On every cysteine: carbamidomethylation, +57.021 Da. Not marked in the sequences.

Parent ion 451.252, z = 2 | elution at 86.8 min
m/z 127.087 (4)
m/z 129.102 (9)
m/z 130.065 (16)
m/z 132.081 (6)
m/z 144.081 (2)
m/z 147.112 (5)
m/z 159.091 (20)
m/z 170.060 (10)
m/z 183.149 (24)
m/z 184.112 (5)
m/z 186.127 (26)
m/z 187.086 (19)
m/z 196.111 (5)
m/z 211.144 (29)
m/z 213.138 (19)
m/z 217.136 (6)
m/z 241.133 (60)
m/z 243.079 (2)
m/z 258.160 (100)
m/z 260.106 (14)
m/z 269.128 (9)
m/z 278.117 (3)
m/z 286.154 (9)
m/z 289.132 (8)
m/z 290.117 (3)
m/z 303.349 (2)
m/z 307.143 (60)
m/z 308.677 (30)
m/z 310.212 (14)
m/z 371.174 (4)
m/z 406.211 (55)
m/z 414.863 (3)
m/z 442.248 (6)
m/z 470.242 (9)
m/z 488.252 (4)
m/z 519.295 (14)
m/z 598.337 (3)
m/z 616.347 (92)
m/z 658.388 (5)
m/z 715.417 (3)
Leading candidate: WVPIVCK
Probability correct: 0.99
PTMs: only the fixed ones
Matched intensity: 70%
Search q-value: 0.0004
Ion assignments: 129.102: y1-H2O, 147.112: y1, 159.091: imm. W, 183.149: internal-PI-CO, 211.144: internal-PI, 258.160: a2, 260.106: internal-VC, 286.154: b2, 289.132: y2-H2O, 290.117: y2-NH3, 307.143: y2, 308.677: y5^2, 310.212: internal-VPI, 406.211: y3, 442.248: precursor-H2O^2, 470.242: internal-PIVC, 519.295: y4, 616.347: y5, 715.417: y6

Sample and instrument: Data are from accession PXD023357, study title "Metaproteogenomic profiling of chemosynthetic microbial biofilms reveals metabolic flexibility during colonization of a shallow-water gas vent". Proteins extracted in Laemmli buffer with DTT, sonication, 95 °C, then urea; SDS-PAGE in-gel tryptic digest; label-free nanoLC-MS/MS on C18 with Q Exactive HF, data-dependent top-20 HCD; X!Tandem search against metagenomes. Experimental condition: organism: microbial mat metagenome (Epsilon- and Gammaproteobacteria); material: filamentous microbial biofilm; setting: shallow-water marine gas vent, about 3 m depth; extract: total protein, Laemmli buffer and urea, in-gel trypsin digest; method: label-free nanoLC-MS/MS, C18, Q Exactive HF, data-dependent acquisition. Proteolysis: trypsin.